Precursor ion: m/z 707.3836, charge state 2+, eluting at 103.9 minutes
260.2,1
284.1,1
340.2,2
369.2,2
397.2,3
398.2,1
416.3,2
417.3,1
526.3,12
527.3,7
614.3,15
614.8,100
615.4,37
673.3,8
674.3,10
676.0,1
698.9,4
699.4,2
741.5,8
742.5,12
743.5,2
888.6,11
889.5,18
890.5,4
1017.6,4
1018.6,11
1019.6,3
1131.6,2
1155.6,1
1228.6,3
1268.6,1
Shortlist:
  GEPIEFPLDGVIK: 99%
Mass error: -1.8 ppm
Bond coverage: 7 of 12
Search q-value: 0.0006
From protein: peptidylprolyl isomerase (AB1Y20_018434, A0AB34JPW5)
Residues: 179-191
Species: Prymnesium parvum
Residues whose order the peaks leave open: G1-E2, P7-D9, G10-V11, I12-K13
Marked peaks: 260.2 -> y2 | 416.3 -> y4 | 741.5 -> y7 | 888.6 -> y8 | 1017.6 -> y9 | 614.8 -> y11^2+ | 284.1 -> b3 | 397.2 -> b4 | 526.3 -> b5 | 673.3 -> b6 | 742.5 -> a7

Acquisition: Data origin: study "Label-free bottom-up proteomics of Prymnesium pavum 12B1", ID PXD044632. Sample species: Prymnesium parvum. Sample conditions: strain: 12B1; material: lyophilized cell pellet; extract: tryptic peptides (urea/SDS lysate). The digest was prepared with trypsin. Fragmentation: CID; instrument: Orbitrap Fusion. The fragment scans are low resolution (about ±0.5 m/z).